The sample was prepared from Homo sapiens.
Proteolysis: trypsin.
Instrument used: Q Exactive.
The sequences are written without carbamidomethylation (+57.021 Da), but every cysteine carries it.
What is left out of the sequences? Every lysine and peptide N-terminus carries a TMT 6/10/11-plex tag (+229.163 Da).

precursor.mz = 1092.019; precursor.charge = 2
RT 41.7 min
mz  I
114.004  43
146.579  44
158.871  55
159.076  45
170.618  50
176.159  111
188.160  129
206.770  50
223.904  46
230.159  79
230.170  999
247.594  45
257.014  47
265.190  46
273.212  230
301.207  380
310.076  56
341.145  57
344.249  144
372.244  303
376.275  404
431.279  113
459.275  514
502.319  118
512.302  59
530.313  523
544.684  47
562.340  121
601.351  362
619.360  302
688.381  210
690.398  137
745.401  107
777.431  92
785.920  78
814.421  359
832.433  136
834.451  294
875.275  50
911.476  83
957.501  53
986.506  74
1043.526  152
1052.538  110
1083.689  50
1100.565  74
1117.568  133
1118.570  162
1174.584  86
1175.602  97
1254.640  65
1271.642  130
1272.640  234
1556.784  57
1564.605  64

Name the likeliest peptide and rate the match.
AASAASGS[Phospho]PGPGEGSAGGEK
Probability correct: 0.99

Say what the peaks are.
376.275 y(1); 562.340 y(3); 619.360 y(4); 690.398 y(5); 777.431 y(6); 834.451 y(7); 1117.568 y(10); 1174.584 y(11); 1271.642 y(12); 301.207 b(1); 372.244 b(2); 459.275 b(3); 530.313 b(4); 601.351 b(5); 688.381 b(6); 745.401 b(7); 512.302 b(4)-H2O; 814.421 b(8)-H3PO4; 911.476 b(9)-H3PO4; 273.212 a(1); 344.249 a(2); 431.279 a(3); 502.319 a(4); 159.076 int AS; 341.145 int GPGE; 230.170 intact tag; 1118.570 y(10) iso1

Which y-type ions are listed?
y1, y3, y4, y5, y6, y7, y10, y11 and y12.

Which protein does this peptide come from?
Transcription intermediary factor 1-beta (TRIM28, Q13263), residues 12 to 31.

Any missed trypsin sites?
Missed cleavages: none.